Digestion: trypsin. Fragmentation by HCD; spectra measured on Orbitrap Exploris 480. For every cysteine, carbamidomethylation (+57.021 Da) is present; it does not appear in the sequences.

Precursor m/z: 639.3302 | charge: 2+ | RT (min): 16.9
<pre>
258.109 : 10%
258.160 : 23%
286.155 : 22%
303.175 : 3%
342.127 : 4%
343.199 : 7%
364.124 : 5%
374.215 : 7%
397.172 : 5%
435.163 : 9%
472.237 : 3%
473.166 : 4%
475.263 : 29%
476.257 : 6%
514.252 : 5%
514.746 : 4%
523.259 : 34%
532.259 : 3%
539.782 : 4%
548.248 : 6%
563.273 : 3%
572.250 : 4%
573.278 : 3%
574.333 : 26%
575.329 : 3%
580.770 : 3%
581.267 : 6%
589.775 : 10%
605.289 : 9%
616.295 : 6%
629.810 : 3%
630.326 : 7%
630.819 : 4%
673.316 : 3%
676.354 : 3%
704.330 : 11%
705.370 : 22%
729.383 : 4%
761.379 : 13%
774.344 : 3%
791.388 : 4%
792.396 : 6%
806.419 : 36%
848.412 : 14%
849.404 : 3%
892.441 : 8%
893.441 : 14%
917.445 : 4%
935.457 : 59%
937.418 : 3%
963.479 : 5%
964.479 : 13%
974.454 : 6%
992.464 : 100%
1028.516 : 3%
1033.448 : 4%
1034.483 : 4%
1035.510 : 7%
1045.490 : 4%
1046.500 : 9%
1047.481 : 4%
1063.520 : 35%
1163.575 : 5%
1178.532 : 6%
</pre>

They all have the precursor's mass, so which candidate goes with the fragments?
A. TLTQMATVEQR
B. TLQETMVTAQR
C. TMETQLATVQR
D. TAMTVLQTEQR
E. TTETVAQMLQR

B fits best.

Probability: 0.99
Peak annotations: 935.457 (y8), 806.419 (y7), 1063.520 (y9), 523.259 (y9-H2O(2+)), 475.263 (y4), 574.333 (y5), 705.370 (y6), 286.155 (y2-NH3), 704.330 (b6), 258.109 (internal-QE), 1046.500 (y9-NH3), 374.215 (y3), 630.326 (precursor-H2O(2+)), 343.199 (b3), 917.445 (y8-H2O), 1045.490 (y9-H2O), 630.819 (precursor-NH3(2+)), 573.278 (b5), 472.237 (b4), 303.175 (y2), 532.259 (y9(2+))
Likely interfering peptide: VWGSSGVEEATR/2 at m/z 639.31, with 605.289 (y5), 761.379 (y7), 848.412 (y8), 992.464 (y10)